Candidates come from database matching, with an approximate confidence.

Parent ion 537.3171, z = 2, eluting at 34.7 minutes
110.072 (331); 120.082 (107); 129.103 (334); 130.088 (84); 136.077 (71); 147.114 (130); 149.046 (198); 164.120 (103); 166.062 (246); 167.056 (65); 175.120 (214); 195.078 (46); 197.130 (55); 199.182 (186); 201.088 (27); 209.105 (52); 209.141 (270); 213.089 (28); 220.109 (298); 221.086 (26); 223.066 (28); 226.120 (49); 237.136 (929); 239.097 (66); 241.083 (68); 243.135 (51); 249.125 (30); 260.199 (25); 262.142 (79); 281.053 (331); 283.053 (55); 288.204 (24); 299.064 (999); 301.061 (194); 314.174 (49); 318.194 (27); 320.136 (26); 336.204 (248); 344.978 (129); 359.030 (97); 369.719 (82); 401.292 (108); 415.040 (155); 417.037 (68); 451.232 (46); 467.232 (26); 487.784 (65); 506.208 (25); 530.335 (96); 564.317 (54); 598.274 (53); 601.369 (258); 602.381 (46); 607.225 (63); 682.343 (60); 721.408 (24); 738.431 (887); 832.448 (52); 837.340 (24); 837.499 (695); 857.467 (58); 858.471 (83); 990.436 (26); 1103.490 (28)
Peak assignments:
mz,ion
237.136,b2
738.431,y6
837.499,y7
110.072,imm. H
209.141,a2
601.369,y5
336.204,b3
175.120,y1
401.292,y3
530.335,y4
369.719,y6(2+)
487.784,y8(2+)
209.105,int. HA
243.135,int. EL
314.174,int. AEL
451.232,int. HAEL
201.088,int. AE
318.194,b3-H2O
288.204,y2
721.408,y6-NH3
Interpretation: VHVHAELLR (99%)
Molecular formula: C48H80N16O12
Mass error: +5.1 ppm
Cleavages seen: 8 of 8

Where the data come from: The sample analysed here came from Homo sapiens. Fragmented by HCD.